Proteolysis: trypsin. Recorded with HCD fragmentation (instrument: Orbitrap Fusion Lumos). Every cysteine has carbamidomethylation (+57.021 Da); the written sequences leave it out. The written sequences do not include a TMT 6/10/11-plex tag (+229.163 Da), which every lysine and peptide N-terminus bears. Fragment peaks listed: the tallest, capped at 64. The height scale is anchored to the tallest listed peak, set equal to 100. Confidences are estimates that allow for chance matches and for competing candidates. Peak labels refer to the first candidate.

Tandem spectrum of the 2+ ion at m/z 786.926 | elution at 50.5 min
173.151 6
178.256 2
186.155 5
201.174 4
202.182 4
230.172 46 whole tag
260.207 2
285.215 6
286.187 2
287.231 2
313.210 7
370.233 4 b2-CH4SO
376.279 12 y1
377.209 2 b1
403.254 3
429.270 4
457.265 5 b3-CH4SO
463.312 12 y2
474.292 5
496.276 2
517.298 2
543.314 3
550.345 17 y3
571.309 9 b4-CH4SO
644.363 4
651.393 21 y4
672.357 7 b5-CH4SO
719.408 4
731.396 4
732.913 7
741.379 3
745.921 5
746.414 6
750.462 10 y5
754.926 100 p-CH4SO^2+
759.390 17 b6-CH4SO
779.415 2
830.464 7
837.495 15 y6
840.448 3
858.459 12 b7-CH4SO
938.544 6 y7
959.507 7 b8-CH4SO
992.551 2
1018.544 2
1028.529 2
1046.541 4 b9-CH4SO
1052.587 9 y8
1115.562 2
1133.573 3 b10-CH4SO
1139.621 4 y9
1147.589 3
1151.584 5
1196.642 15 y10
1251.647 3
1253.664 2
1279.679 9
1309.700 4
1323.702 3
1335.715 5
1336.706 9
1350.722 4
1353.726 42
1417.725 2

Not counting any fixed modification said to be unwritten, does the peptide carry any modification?
Yes - oxidation on M1.

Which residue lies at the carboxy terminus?
Lysine (K)

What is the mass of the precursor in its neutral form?
First m/z − 1.00728, then × 2: 1571.837 Da.

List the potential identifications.
1. M(+15.99)GSNTSVTSSK	high, 99%

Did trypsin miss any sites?
No missed sites.